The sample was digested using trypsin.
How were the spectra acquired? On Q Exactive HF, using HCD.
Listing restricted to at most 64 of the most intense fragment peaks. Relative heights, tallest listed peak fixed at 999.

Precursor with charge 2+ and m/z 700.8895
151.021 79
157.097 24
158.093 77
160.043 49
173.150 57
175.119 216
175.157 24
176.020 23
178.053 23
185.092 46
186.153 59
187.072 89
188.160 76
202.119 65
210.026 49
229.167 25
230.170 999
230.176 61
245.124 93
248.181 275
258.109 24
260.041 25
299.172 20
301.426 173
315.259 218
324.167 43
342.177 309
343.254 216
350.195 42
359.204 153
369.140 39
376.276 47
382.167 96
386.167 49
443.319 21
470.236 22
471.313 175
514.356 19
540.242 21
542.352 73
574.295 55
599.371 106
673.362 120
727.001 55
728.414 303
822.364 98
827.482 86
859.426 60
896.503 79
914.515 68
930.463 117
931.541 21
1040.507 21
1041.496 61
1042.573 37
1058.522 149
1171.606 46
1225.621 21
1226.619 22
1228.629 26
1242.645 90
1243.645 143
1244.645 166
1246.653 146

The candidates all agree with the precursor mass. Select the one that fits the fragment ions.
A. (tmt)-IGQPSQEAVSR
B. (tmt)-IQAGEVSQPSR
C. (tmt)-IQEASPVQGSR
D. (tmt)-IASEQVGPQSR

It's B: (tmt)-IQAGEVSQPSR.

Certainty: 99%
Matched peaks: y1 at 175.119; y3 at 359.204; y5 at 574.295; y6 at 673.362; y8 at 859.426; y9 at 930.463; y10 at 1058.522; b1 at 343.254; b2 at 471.313; b3 at 542.352; b4 at 599.371; b5 at 728.414; b6 at 827.482; b7 at 914.515; b8 at 1042.573; y1-NH3 at 158.093; y2-NH3 at 245.124; y3-NH3 at 342.177; y4-NH3 at 470.236; y10-H2O at 1040.507; y10-NH3 at 1041.496; b7-H2O at 896.503; a1 at 315.259; a2 at 443.319; a3 at 514.356; internal PS-CO at 157.097; internal PS at 185.092; internal GE at 187.072; internal AGE at 258.109; internal QAGE at 386.167; cleaved tag at 230.170